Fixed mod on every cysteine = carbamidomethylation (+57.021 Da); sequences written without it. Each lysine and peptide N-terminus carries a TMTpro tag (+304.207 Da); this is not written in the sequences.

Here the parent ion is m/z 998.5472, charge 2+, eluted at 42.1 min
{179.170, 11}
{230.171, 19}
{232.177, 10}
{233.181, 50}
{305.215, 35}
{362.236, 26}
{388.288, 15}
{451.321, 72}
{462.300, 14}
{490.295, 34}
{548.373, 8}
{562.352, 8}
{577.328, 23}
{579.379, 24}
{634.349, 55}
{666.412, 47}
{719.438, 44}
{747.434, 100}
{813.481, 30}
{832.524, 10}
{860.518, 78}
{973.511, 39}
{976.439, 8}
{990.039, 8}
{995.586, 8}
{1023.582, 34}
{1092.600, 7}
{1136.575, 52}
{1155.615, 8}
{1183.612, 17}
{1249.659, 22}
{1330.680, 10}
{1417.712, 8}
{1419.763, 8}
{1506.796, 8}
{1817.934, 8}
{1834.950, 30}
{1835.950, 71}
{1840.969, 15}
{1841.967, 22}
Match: GQSGIIYCFSQK (confidence 0.99)
Modified residues: only the fixed ones; Calculated monoisotopic mass: 1995.0745 Da; Error: +2.7 ppm; Intensity explained: 75%; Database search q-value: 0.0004; Organism: Homo sapiens; Precursor neutral mass: 1995.080 Da; Order not fixed by the main ion series: none
Marked peaks:
b5	747.434
b6	860.518
y1	451.321
b4	634.349
y6	1136.575
y3	666.412
a5	719.438
y5	973.511
cleaved tag	305.215
b2	490.295
b7	1023.582
y4	813.481
b1	362.236
y2	579.379
b3	577.328
y7	1249.659
b8	1183.612
a2	462.300
a6	832.524
b9	1330.680
precursor-NH3 2+	990.039
y9	1419.763
y10	1506.796
a8	1155.615
a7	995.586
b10	1417.712
y2-NH3	562.352

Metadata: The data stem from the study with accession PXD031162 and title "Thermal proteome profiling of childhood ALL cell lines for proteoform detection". Sample source (organism): Homo sapiens. Protein cleavage by trypsin. Spectra from Q Exactive HF, fragmentation method HCD.